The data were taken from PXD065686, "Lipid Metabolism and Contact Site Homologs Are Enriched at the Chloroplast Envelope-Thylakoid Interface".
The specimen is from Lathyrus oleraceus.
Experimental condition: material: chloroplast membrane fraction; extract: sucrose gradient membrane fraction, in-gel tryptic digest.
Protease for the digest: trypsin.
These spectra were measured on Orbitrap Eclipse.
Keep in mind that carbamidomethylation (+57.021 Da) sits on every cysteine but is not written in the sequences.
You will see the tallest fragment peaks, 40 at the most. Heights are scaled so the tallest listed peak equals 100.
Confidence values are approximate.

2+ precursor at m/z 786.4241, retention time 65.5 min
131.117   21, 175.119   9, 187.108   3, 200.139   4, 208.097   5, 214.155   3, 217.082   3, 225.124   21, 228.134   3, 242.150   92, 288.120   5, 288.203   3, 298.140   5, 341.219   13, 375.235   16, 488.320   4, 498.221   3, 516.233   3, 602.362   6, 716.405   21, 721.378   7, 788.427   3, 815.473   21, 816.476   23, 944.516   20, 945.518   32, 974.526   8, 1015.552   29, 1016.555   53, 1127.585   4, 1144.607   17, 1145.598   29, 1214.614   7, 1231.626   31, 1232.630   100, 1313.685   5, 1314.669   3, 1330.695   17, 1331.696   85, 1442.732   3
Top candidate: LQVSEAEVNNISIR, very high
Chemical formula: C66H114N20O24
Calculated monoisotopic mass: 1570.8315 Da
Error: +1.4 ppm
Intensity explained: 46%
Bonds covered: 12 of 13
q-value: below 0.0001
What each peak is:
131.117   21 "unknown", 175.119   9 "y1+", 187.108   3 "int(VS)", 200.139   4 "int(QV-CO)", 208.097   5 "unknown", 214.155   3 "a2+", 217.082   3 "int(SE)", 225.124   21 "b2-NH3+", 228.134   3 "int(QV)", 242.150   92 "b2+", 288.120   5 "int(SEA)", 288.203   3 "y2+", 298.140   5 "unknown", 341.219   13 "b3+", 375.235   16 "y3+", 488.320   4 "y4+", 498.221   3 "unknown", 516.233   3 "unknown", 602.362   6 "y5+", 716.405   21 "y6+", 721.378   7 "unknown", 788.427   3 "unknown", 815.473   21 "y7+", 816.476   23 "unknown", 944.516   20 "y8+", 945.518   32 "unknown", 974.526   8 "unknown", 1015.552   29 "y9+", 1016.555   53 "unknown", 1127.585   4 "unknown", 1144.607   17 "y10+", 1145.598   29 "unknown", 1214.614   7 "unknown", 1231.626   31 "y11+", 1232.630   100 "unknown", 1313.685   5 "unknown", 1314.669   3 "unknown", 1330.695   17 "y12+", 1331.696   85 "unknown", 1442.732   3 "unknown"